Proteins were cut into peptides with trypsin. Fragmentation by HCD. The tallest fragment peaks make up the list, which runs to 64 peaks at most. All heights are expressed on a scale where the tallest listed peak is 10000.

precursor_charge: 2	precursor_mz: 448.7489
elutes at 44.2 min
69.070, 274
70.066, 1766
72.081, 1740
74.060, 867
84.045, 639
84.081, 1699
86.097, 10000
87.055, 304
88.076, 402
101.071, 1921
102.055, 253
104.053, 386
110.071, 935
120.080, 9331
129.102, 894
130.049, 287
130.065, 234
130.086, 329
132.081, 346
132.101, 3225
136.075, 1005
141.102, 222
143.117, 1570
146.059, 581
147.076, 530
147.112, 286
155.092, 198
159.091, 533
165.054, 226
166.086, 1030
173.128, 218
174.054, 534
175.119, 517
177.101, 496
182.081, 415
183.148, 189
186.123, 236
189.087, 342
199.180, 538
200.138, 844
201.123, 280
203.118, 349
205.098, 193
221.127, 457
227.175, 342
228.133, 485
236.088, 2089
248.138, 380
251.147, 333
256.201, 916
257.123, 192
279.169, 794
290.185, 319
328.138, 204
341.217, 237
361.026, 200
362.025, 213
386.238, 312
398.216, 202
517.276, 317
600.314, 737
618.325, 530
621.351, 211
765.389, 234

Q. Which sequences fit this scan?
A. KGTVMTFL
Probability correct: 98%

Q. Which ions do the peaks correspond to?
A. y1 at 132.101, y2 at 279.169, b2 at 186.123, b4 at 386.238, b5 at 517.276, b6 at 618.325, b7 at 765.389, b6-H2O at 600.314, internal-TV-CO at 173.128, internal-TV at 201.123, Imm-V at 72.081, Imm-T at 74.060, Imm-K-NH3 at 84.081, Imm-L/I at 86.097, Imm-M at 104.053, Imm-F at 120.080

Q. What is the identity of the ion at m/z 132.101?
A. At m/z 132.101: y1, corresponding to the last residue (L), charge 1+.

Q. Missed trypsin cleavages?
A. Yes, 1: after K1.

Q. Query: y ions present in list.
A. y1 and y2.